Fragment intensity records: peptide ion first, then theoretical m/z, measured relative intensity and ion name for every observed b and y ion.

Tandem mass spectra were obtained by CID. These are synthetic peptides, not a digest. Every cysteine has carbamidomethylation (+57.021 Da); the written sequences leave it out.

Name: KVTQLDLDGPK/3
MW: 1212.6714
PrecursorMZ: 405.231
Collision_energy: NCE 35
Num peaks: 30
147.113 4 y1+
151.097 1 y3++
165.113 1 b3++
208.611 1 y4++
228.171 9 b2+
229.142 21 b4++
244.166 24 y2+
265.153 12 y5++
285.684 51 b5++
301.187 18 y3+
322.666 22 y6++
329.218 9 b3+
343.198 76 b6++
379.208 24 y7++
399.740 1 b7++
416.214 24 y4+
443.237 4 y8++
457.253 100 b8++
457.277 100 b4+
493.761 14 y9++
529.298 62 y5+
534.290 2 b10++
543.295 5 y10++
570.361 13 b5+
644.325 82 y6+
685.388 11 b6+
757.409 10 y7+
798.472 1 b7+
913.499 1 b8+
970.520 1 b9+

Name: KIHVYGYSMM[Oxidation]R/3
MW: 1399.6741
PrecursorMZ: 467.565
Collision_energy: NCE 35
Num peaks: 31
175.119 6 y1+
190.126 1 b3++
227.101 5 y3++
239.660 2 b4++
242.186 4 b2+
270.617 20 y4++
321.192 39 b5++
322.154 20 y2+
349.703 18 b6++
352.149 17 y5++
379.245 22 b3+
380.659 12 y6++
431.235 71 b7++
453.195 46 y3+
462.191 8 y7++
474.751 5 b8++
478.314 27 b4+
511.725 14 y8++
540.227 100 y4+
540.271 100 b9++
580.255 21 y9++
613.788 4 b10++
636.797 8 y10++
641.377 9 b5+
698.398 11 b6+
703.290 20 y5+
760.312 64 y6+
861.462 8 b7+
923.375 7 y7+
948.494 1 b8+
1022.443 1 y8+

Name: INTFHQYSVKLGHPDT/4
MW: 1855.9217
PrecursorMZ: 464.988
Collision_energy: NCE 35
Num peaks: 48
228.134 4 b2+
235.092 1 y2+
235.106 1 y4++
256.473 1 y7+++
263.616 1 y5++
289.496 1 y8+++
307.158 1 b5++
318.507 1 y9+++
320.158 2 y6++
329.182 1 b3+
332.145 9 y3+
371.188 1 b6++
372.861 1 y10+++
384.206 1 y7++
415.547 2 y11+++
433.740 1 y8++
452.719 2 b7++
469.204 1 y4+
476.250 1 b4+
477.256 1 y9++
496.235 1 b8++
509.269 9 b13+++
510.256 10 y13+++
526.226 3 y5+
558.788 7 y10++
579.962 8 b15+++
581.953 100 y15+++
609.817 1 b10++
613.309 1 b5+
622.817 4 y11++
639.310 2 y6+
666.359 1 b11++
691.347 4 y12++
741.368 1 b6+
763.399 1 b13++
764.881 1 y13++
767.405 1 y7+
815.405 1 y14++
866.473 1 y8+
869.439 1 b15++
872.426 1 y15++
904.431 1 b7+
953.505 1 y9+
991.463 1 b8+
1090.532 1 b9+
1116.568 1 y10+
1244.627 1 y11+
1388.732 1 b12+

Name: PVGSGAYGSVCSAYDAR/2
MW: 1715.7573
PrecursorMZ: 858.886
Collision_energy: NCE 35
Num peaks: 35
246.156 10 y2+
254.150 2 b3+
341.182 3 b4+
361.183 10 y3+
398.203 1 b5+
469.241 13 b6+
471.211 1 y8++
524.246 13 y4+
543.238 1 y10++
595.283 13 y5+
632.304 15 b7+
660.288 3 y12++
682.315 18 y6+
689.325 7 b8+
732.315 1 y14++
760.825 22 y15++
776.357 5 b9+
810.360 7 y16++
842.346 49 y7+
875.426 3 b10+
941.415 29 y8+
1028.447 26 y9+
1035.456 6 b11+
1085.468 100 y10+
1122.488 5 b12+
1193.526 3 b13+
1248.531 57 y11+
1319.568 8 y12+
1356.589 3 b14+
1376.590 16 y13+
1463.622 7 y14+
1471.616 30 b15+
1520.643 20 y15+
1542.653 2 b16+
1619.712 2 y16+

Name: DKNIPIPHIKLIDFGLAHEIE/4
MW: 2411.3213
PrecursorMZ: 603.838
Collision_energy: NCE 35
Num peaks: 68
236.132 1 b4++
244.129 6 b2+
261.145 7 y2+
264.127 1 y4++
305.840 1 b8+++
341.200 3 b6++
343.534 2 b9+++
356.187 5 y6++
358.172 4 b3+
384.698 3 y7++
386.233 2 b10+++
390.187 3 y3+
423.927 2 b11+++
458.232 8 y8++
458.256 8 b8++
461.622 3 b12+++
462.254 5 y12+++
471.256 16 b4+
499.949 22 y13+++
499.964 22 b13+++
514.798 5 b9++
515.746 3 y9++
527.246 11 y4+
545.635 7 y14+++
548.987 20 b14+++
568.309 19 b5+
572.288 6 y10++
577.986 32 y15+++
578.846 19 b10++
598.283 1 y5+
628.830 1 y11++
635.388 7 b11++
648.031 16 y17+++
675.054 20 b18+++
681.393 17 b6+
685.726 10 y18+++
691.930 11 b12++
692.877 9 y12++
711.367 10 y6+
723.740 13 y19+++
749.419 23 y13++
749.443 23 b13++
755.763 100 b20+++
766.439 5 y20+++
768.389 21 y7+
778.446 4 b7+
817.949 6 y14++
822.977 6 b14++
851.488 10 b15++
866.475 43 y15++
908.030 3 b16++
915.457 13 y8+
915.505 13 b8+
923.017 1 y16++
943.549 7 b17++
971.543 24 y17++
1012.078 4 b18++
1028.589 2 b9+
1030.484 4 y9+
1076.599 4 b19++
1085.107 1 y19++
1143.568 1 y10+
1156.684 1 b10+
1256.652 1 y11+
1269.768 1 b11+
1384.747 1 y12+
1497.831 1 y13+
1497.879 1 b13+

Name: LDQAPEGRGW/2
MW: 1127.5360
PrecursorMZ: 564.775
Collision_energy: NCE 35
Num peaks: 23
205.097 1 y1+
229.118 3 b2+
262.119 2 y2+
351.172 6 y6++
357.177 13 b3+
386.690 1 y7++
418.220 1 y3+
428.214 38 b4+
434.220 1 b8++
450.720 14 y8++
462.730 1 b9++
475.241 8 y4+
508.233 2 y9++
525.267 1 b5+
604.284 2 y5+
654.309 3 b6+
701.337 100 y6+
711.331 1 b7+
772.374 17 y7+
867.432 4 b8+
900.432 3 y8+
924.453 3 b9+
1015.459 1 y9+

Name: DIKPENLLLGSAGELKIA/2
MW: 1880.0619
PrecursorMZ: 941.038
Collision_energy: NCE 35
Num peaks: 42
331.234 3 y3+
357.213 1 b3+
423.240 1 y9++
444.318 4 y4+
454.266 3 b4+
518.805 1 b9++
536.324 1 y11++
547.316 1 b10++
573.361 1 y5+
583.309 3 b5+
626.351 1 b12++
630.382 4 y6+
654.862 1 b13++
697.352 2 b6+
701.419 4 y7+
714.409 1 y14++
719.383 3 b14++
762.935 8 y15++
775.925 3 b15++
788.451 4 y8+
810.436 7 b7+
826.983 41 y16++
839.972 12 b16++
845.473 24 y9+
883.525 100 y17++
896.514 89 b17++
923.520 13 b8+
958.557 12 y10+
1036.604 15 b9+
1071.641 11 y11+
1093.625 4 b10+
1180.657 4 b11+
1184.725 4 y12+
1251.694 5 b12+
1298.768 6 y13+
1308.716 2 b13+
1427.810 2 y14+
1437.758 12 b14+
1524.863 63 y15+
1550.842 16 b15+
1652.958 1 y16+
1678.937 1 b16+

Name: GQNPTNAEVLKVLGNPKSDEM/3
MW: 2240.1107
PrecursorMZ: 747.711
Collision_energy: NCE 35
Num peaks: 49
279.101 1 y2+
300.130 5 b3+
353.657 1 y6++
394.128 1 y3+
397.183 1 b4+
410.679 1 y7++
439.190 1 y8++
481.160 1 y4+
495.732 1 y9++
498.231 1 b5+
545.266 1 y10++
576.804 1 b11++
609.255 4 y5+
609.313 4 y11++
612.274 1 b6+
626.338 2 b12++
665.855 3 y12++
682.880 3 b13++
683.311 5 b7+
706.308 4 y6+
711.391 1 b14++
715.390 3 y13++
768.412 1 b15++
779.911 4 y14++
812.353 1 b8+
815.429 6 y15++
820.351 3 y7+
872.451 5 y16++
877.372 12 y8+
880.986 1 b17++
911.422 1 b9+
922.975 8 y17++
924.502 3 b18++
971.501 87 y18++
982.016 2 b19++
990.456 7 y9+
1024.506 1 b10+
1028.523 100 y19++
1046.537 15 b20++
1089.525 1 y10+
1092.552 1 y20++
1152.601 1 b11+
1217.620 1 y11+
1251.669 1 b12+
1330.703 1 y12+
1364.753 1 b13+
1421.775 1 b14+
1429.772 1 y13+
1535.818 1 b15+

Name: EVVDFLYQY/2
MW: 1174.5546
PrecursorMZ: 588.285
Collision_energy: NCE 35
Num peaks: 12
182.081 22 y1+
229.118 5 b2+
310.140 37 y2+
328.187 6 b3+
443.214 5 b4+
473.203 100 y3+
703.366 95 b6+
733.356 11 y5+
848.383 33 y6+
866.429 44 b7+
947.451 3 y7+
994.488 69 b8+

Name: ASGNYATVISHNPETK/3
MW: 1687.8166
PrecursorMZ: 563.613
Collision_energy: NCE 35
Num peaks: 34
159.076 1 b2+
189.105 1 y3++
216.098 1 b3+
248.160 3 y2+
330.141 2 b4+
363.182 1 y6++
377.203 1 y3+
406.698 1 y7++
463.241 5 y8++
474.256 2 y4+
493.204 3 b5+
512.775 2 y9++
563.299 1 y10++
588.299 1 y5+
598.817 27 y11++
608.291 1 b12++
665.289 1 b7+
680.349 17 y12++
721.339 2 b14++
725.358 1 y6+
737.370 9 y13++
764.357 1 b8+
765.881 100 y14++
771.863 1 b15++
809.397 25 y15++
812.390 2 y7+
877.441 1 b9+
925.474 1 y8+
1024.542 1 y9+
1101.532 1 b11+
1125.590 1 y10+
1196.627 1 y11+
1215.575 1 b12+
1359.690 1 y12+

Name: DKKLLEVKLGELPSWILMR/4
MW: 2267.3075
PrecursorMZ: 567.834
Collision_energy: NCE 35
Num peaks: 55
175.119 2 y1+
200.136 1 b5+++
210.125 2 y3++
243.150 1 b6+++
243.158 1 b4++
244.129 1 b2+
266.667 7 y4++
276.173 1 b7+++
299.700 1 b5++
306.159 19 y2+
356.566 1 b9+++
359.707 9 y5++
364.221 1 b6++
372.224 1 b3+
375.573 1 b10+++
403.223 1 y6++
413.755 2 b7++
418.587 1 b11+++
419.243 77 y3+
451.749 44 y7++
477.803 4 b8++
481.611 1 y12+++
485.308 2 b4+
508.292 1 y8++
514.634 1 y13+++
532.328 50 y4+
557.648 1 y14+++
572.813 2 y9++
595.343 1 y15+++
598.392 2 b5+
601.324 1 y10++
617.364 16 b16+++
627.377 10 b11++
633.037 1 y16+++
657.866 1 y11++
683.919 100 b12++
718.407 16 y5+
718.434 16 y18+++
721.913 1 y12++
727.435 8 b6+
732.445 5 b13++
771.447 1 y13++
775.961 45 b14++
805.439 10 y6+
826.503 4 b7+
869.001 70 b15++
892.511 1 y15++
902.492 4 y7+
925.543 14 b16++
954.598 1 b8+
982.085 1 b17++
1067.682 1 b9+
1124.704 1 b10+
1253.746 1 b11+
1366.830 1 b12+

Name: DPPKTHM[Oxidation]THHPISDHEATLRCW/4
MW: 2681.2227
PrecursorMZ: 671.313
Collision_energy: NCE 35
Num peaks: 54
205.097 1 y1+
213.087 1 b2+
226.119 1 b6+++
270.145 1 b5++
308.813 1 b8+++
310.140 1 b3+
354.499 1 b9+++
365.128 5 y2+
368.184 3 y5++
400.186 1 b10+++
425.524 1 y10+++
432.536 1 b11+++
438.235 2 b4+
462.716 2 b8++
468.224 4 y7++
470.231 1 b12+++
495.570 4 y12+++
499.242 5 b13+++
521.229 18 y3+
536.753 25 y8++
537.584 22 b14+++
541.256 16 y13+++
583.271 17 b15+++
586.943 7 y14+++
594.267 21 y9++
599.775 20 b10++
620.625 42 y15+++
634.313 35 y4+
648.301 15 b11++
649.964 34 b17+++
676.341 1 b6+
683.646 6 b18+++
694.325 2 y11++
715.323 9 y17+++
721.341 1 b19+++
735.361 72 y5+
742.851 100 y12++
748.359 52 b13++
749.006 52 y18+++
773.375 5 b20+++
791.704 34 y19+++
805.873 5 b14++
806.398 86 y6+
811.381 24 y13++
824.055 30 y20+++
826.718 9 b21+++
874.402 12 b15++
879.910 1 y14++
930.434 4 y15++
935.440 26 y7+
1061.483 1 b9+
1072.481 2 y17++
1072.499 2 y8+
1274.558 1 y10+